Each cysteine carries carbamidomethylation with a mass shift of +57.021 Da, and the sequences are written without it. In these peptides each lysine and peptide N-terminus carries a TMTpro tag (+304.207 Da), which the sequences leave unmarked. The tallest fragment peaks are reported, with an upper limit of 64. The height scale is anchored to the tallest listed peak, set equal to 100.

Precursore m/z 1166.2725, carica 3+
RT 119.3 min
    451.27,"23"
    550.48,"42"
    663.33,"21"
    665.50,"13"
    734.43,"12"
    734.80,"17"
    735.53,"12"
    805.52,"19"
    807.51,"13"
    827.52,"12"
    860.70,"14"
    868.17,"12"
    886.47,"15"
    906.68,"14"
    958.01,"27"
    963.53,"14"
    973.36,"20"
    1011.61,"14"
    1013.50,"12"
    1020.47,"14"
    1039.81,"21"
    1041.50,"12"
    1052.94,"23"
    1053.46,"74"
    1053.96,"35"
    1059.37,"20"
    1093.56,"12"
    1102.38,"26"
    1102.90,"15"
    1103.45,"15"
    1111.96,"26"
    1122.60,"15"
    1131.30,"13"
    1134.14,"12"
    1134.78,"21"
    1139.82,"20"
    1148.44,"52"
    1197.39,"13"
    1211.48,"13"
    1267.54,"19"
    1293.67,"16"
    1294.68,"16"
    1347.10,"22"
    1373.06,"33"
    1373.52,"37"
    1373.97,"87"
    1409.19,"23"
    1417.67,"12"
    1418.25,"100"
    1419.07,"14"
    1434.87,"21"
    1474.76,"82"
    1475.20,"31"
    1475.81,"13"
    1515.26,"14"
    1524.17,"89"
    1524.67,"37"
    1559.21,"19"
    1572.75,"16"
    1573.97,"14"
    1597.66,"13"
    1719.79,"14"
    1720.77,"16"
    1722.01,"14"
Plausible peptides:
1. TTFTEETETDLFGEQAVLCGGTAALVK	0.90
Modified residues: only the fixed ones; Calculated monoisotopic mass: 3495.7940 Da; Matched intensity: 35%; Backbone bonds with an ion: 14 of 26; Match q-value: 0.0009; Neutral mass: 3495.796 Da
Peak annotations:
451.27	y1
550.48	y2
663.33	y3
734.43	y4
805.52	y5
906.68	y6
963.53	y7
1013.50	b6
1020.47	y8
1053.46	b16^2+
1093.56	b17-18^2+
1102.38	b17^2+
1267.54	b20^2+
1293.67	y10
1294.68	y10 isotope
1347.10	b22^2+
1373.06	b23-18^2+
1417.67	b24^2+
1524.17	b26^2+
1572.75	b11
1719.79	b12
1720.77	y14

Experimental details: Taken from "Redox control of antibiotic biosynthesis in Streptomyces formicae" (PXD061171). Source species: Streptomyces formicae. The protease here was trypsin. Fragmentation by CID; spectra measured on Orbitrap Eclipse. Low-resolution MS/MS; allow 0.5 m/z on fragment masses.